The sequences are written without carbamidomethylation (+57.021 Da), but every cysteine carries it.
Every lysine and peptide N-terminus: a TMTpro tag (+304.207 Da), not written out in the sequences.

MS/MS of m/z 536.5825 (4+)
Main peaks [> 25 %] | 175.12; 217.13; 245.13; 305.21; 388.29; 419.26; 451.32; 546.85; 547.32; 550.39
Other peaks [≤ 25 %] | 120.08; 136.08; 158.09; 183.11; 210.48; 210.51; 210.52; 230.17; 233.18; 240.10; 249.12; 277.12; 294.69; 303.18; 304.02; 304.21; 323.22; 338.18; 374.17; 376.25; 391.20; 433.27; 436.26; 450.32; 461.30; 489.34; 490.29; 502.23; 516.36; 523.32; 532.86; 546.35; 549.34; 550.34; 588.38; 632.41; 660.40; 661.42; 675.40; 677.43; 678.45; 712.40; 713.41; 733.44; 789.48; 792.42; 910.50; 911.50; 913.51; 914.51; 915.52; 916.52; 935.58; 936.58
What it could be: {"NAGLKPFEQVK": "99%"}
Mods: only the fixed ones; Bonds covered: 8 of 10; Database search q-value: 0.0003; Source protein: Long-chain-fatty-acid--CoA ligase 1 (Acsl1, P18163); Residues: 645-655; Taxon: Rattus norvegicus; Precursor neutral mass: 2142.301 Da; Order not fixed by the main ion series: P6-E8
Peaks accounted for:
ion	m/z
y1	451.32
y2	550.39
y3	678.45
b1	419.26
b2	490.29
b3	547.32
b4	660.40
b5^2+	546.85
b8^2+	733.44
y3-17	661.42
y4-18	789.48
a4	632.41
int(PFE)	374.17
int(PFEQ)	502.23
int(KPF)	677.43
imm F	120.08
cleaved tag	305.21

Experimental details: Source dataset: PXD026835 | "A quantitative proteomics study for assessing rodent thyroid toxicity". The specimen is from Rattus norvegicus. Recorded for this sample: strain: Wistar (RjHan:WI), male; material: liver; fraction: 1. Protein digestion was performed with trypsin. The peptide ions were fragmented by HCD; the mass spectrometer was Q Exactive HF.